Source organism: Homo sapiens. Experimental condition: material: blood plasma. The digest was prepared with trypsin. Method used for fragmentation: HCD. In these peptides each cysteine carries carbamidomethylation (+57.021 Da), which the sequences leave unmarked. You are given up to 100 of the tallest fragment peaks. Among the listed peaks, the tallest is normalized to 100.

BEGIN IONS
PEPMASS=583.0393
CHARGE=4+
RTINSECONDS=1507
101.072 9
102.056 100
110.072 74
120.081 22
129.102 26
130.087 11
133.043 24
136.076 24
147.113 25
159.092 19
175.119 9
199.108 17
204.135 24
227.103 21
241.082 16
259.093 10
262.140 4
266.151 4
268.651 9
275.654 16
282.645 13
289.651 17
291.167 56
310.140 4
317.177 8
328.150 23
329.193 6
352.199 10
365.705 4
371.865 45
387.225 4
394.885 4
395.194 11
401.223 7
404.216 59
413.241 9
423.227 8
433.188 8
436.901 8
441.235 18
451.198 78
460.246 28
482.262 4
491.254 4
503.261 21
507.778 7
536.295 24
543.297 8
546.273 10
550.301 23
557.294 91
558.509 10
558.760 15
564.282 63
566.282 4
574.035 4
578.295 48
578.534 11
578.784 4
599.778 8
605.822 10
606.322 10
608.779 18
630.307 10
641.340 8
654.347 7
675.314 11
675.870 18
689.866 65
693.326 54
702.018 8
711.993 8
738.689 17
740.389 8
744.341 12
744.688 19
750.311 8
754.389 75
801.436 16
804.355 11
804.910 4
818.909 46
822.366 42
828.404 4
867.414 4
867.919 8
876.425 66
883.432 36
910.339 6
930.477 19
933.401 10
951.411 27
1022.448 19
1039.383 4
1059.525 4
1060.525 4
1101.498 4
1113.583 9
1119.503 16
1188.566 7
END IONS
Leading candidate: PETLHPGRPQPPAEEELCSGK, probability 99%
Modifications: only the fixed ones
Calculated mass: 2328.1168 Da
Explained intensity: 81%
Protein match: Vitronectin (VTN, P04004)
Position in protein: 139-159
Observed mass: 2328.128 Da
Ion assignments: 101.072 is Q immonium; 102.056 is E immonium; 110.072 is H immonium; 129.102 is y1-H2O+; 130.087 is y1-NH3+; 133.043 is C(cam) immonium; 147.113 is y1+; 199.108 is a2+; 204.135 is y2+; 227.103 is b2+; 241.082 is internal EE-H2O; 259.093 is internal EE; 266.151 is internal PPA; 282.645 is y5++; 289.651 is b5++; 291.167 is y3+; 310.140 is b3-H2O+; 328.150 is b3+; 352.199 is internal TLH; 371.865 is b10+++; 395.194 is internal PPAE; 404.216 is b11+++; 413.241 is a4+; 423.227 is b4-H2O+; 433.188 is y4-H2O+; 441.235 is b4+; 451.198 is y4+; 460.246 is b13+++; 503.261 is b14+++; 536.295 is internal PGRPQ; 546.273 is b15+++; 550.301 is a5+; 557.294 is b10++; 564.282 is y5+; 578.295 is b5+; 578.534 is p-H2O++++; 578.784 is p-NH3++++; 599.778 is y11-H2O++; 605.822 is b11++; 606.322 is b11++ isotope; 608.779 is y11++; 630.307 is y17+++; 654.347 is b12++; 675.314 is y6-H2O+; 689.866 is b13++; 693.326 is y6+; 754.389 is b14++; 804.355 is y7-H2O+; 818.909 is b15++; 822.366 is y7+; 867.414 is y16-H2O++; 867.919 is y16-NH3++; 876.425 is y16++; 883.432 is b16++; 933.401 is y8-H2O+; 951.411 is y8+; 1022.448 is y9+; 1101.498 is y10-H2O+; 1113.583 is b10+; 1119.503 is y10+